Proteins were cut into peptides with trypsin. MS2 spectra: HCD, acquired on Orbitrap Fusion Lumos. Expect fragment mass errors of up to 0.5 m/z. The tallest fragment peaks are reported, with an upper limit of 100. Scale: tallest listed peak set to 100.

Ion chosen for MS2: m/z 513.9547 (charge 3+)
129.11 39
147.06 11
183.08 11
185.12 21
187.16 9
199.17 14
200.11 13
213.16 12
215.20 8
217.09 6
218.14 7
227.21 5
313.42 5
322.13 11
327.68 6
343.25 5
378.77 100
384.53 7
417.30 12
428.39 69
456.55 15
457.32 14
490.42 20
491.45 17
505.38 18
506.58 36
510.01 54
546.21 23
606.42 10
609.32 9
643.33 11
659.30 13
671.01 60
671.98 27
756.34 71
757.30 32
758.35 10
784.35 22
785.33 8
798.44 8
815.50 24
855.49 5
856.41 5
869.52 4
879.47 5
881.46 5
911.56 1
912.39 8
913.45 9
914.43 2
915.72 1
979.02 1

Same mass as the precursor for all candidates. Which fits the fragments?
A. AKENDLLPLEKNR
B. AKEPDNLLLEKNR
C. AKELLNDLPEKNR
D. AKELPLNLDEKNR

Answer: A
Totals of matched b and y ions: 12 for A, 10 for B, 10 for C and 6 for D.

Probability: 0.99
Assigned peaks:
183.08  b2-NH3
378.77  y6^2
417.30  y3
490.42  y12^3
546.21  y4
606.42  y10^2
659.30  y5
671.01  y11^2
756.34  y6
757.30  y6 iso1
784.35  b7
785.33  b7 iso1
869.52  y7
881.46  b8